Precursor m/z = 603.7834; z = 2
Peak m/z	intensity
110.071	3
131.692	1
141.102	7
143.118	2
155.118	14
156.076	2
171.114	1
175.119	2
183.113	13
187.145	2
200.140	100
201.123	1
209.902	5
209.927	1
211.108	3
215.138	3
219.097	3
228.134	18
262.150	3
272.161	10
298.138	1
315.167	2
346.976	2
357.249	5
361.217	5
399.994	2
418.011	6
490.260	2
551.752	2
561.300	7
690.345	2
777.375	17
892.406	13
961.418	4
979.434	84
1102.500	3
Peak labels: [(175.119, "y1 +R"), (262.150, "y2 +S"), (361.217, "y3 +V"), (490.260, "y4 +E"), (561.300, "y5 +A"), (690.345, "y6 +E"), (777.375, "y7 +S"), (892.406, "y8 +D"), (979.434, "y9 +S"), (228.134, "b2 +NI"), (315.167, "b3 +S"), (961.418, "y9-18"), (211.108, "b2-17"), (298.138, "b3-17"), (200.140, "a2"), (183.113, "internal-IS-18"), (201.123, "internal-IS")]
Candidates, best first:
1. NISDSEAEVSR	very high
Modified residues: none | Formula: C47H79N15O22 | Theoretical neutral mass: 1205.5524 Da | Error: -0.1 ppm | Backbone bonds with an ion: 9 of 10

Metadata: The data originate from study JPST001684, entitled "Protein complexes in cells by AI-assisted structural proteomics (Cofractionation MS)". Organism of origin: Bacillus subtilis subsp. subtilis str. 168. Recorded for this sample: strain: 168. The peptides result from digestion with trypsin. Acquisition instrument: Q Exactive.